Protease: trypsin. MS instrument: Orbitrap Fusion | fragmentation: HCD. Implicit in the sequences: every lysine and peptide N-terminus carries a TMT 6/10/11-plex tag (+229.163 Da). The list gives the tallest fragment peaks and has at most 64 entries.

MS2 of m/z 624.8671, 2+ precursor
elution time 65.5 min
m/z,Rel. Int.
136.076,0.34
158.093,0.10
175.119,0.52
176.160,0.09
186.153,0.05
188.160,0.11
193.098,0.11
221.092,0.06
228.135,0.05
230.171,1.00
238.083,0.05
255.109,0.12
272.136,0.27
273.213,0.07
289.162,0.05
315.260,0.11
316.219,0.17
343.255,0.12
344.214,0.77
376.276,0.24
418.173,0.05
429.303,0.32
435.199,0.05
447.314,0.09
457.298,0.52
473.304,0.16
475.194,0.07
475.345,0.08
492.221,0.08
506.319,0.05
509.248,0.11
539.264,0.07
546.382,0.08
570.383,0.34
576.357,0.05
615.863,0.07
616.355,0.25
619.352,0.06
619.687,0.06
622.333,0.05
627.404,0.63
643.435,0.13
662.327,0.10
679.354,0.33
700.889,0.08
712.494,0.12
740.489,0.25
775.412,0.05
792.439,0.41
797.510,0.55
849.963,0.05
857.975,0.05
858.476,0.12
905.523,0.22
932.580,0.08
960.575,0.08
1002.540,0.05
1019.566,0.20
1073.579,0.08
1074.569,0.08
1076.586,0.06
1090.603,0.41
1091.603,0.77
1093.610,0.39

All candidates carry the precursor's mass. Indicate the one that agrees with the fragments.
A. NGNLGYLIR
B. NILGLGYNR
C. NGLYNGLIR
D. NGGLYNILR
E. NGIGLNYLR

The peptide is NILGLGYNR (B). Matched b and y ions stand at 3 for A, 14 for B, 3 for C, 3 for D and 3 for E.

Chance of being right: 99%
Explained peaks: 175.119 is y1, 289.162 is y2, 509.248 is y4, 622.333 is y5, 679.354 is y6, 792.439 is y7, 905.523 is y8, 344.214 is b1, 457.298 is b2, 570.383 is b3, 627.404 is b4, 740.489 is b5, 797.510 is b6, 960.575 is b7, 158.093 is y1-NH3, 272.136 is y2-NH3, 435.199 is y3-NH3, 492.221 is y4-NH3, 662.327 is y6-NH3, 775.412 is y7-NH3, 316.219 is a1, 429.303 is a2, 712.494 is a5, 932.580 is a7, 615.863 is p-H2O^2, 616.355 is p-NH3^2, 193.098 is internal GY-CO, 221.092 is internal GY, 228.135 is internal GLG, 136.076 is Y immonium, 230.171 is intact tag